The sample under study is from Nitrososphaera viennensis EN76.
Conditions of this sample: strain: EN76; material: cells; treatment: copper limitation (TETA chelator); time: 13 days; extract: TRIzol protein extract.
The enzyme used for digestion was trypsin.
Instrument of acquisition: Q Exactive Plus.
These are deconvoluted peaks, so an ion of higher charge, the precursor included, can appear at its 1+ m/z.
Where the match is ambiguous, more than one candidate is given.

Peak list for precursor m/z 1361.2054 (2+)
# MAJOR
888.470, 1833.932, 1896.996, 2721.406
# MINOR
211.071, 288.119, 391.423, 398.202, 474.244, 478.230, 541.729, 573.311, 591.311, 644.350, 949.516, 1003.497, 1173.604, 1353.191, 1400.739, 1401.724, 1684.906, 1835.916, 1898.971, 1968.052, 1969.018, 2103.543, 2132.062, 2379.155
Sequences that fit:
1. FTQTLYAPDGKVNLAVDPFAVGQNR - confident
Molecular formula: C123H189N33O37 | Calculated mass: 2720.3922 Da | Backbone bonds with an ion: 12 of 24 | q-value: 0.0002 | Source protein: Copper resistance protein CopC/CopD (NVIE_014310, A0A060HR63) | Taxon: Nitrososphaera viennensis | Neutral mass: 2720.396 Da | Order not shown by the fragments: F1-T4, P8-D9, G10-V12, N13-L14, A15-V16, P18-F19, G22-R25
Matched peaks: 888.470 = y8, 1896.996 = y18, 2721.406 = p, 1833.932 = b17, 1684.906 = y16, 1003.497 = y9, 1173.604 = y11, 1400.739 = y13, 478.230 = b4, 474.244 = y4, 591.311 = b5, 573.311 = y5, 1968.052 = y19, 644.350 = y6, 2132.062 = b20-NH3, 398.202 = internal-PDGK